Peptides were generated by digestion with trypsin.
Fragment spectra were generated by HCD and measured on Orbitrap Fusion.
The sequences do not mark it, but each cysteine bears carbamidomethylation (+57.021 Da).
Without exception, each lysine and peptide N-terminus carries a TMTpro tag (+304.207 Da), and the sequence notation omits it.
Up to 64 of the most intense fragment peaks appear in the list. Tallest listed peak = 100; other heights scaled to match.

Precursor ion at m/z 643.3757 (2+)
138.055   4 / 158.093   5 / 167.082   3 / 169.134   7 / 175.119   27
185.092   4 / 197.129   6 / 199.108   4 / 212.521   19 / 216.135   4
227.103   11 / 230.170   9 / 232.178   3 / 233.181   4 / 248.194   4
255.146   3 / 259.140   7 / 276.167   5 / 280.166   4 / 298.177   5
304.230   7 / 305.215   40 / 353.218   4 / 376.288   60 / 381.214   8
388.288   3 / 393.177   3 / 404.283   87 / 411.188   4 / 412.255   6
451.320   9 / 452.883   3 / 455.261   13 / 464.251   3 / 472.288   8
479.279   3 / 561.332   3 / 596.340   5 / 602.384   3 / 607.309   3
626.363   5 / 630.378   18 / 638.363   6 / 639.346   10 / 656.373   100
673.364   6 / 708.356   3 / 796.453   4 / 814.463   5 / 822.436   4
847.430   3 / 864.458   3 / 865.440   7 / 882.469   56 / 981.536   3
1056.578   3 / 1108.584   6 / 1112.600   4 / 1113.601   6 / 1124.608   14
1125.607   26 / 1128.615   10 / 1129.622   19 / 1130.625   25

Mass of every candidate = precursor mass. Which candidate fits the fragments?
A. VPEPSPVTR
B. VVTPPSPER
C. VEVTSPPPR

Select A (VPEPSPVTR). How many b and y ions match? 9 for A, 3 for B and 3 for C.

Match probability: 99%
Matched peaks:
* 158.093 = y1-NH3
* 167.082 = int(PS-H2O)
* 169.134 = int(PV-CO)
* 175.119 = y1
* 185.092 = int(PS)
* 197.129 = int(PV)
* 199.108 = int(PE-CO)
* 227.103 = int(PE)
* 259.140 = y2-NH3
* 276.167 = y2
* 280.166 = y5++
* 298.177 = int(PVT)
* 305.215 = cleaved tag
* 376.288 = a1
* 381.214 = int(PSPV)
* 404.283 = b1
* 411.188 = int(PEPS)
* 455.261 = y4-NH3
* 472.288 = y4
* 602.384 = a3
* 607.309 = int(PEPSPV)
* 630.378 = b3
* 638.363 = y6-H2O
* 639.346 = y6-NH3
* 656.373 = y6
* 796.453 = b5-H2O
* 814.463 = b5
* 864.458 = y8-H2O
* 865.440 = y8-NH3
* 882.469 = y8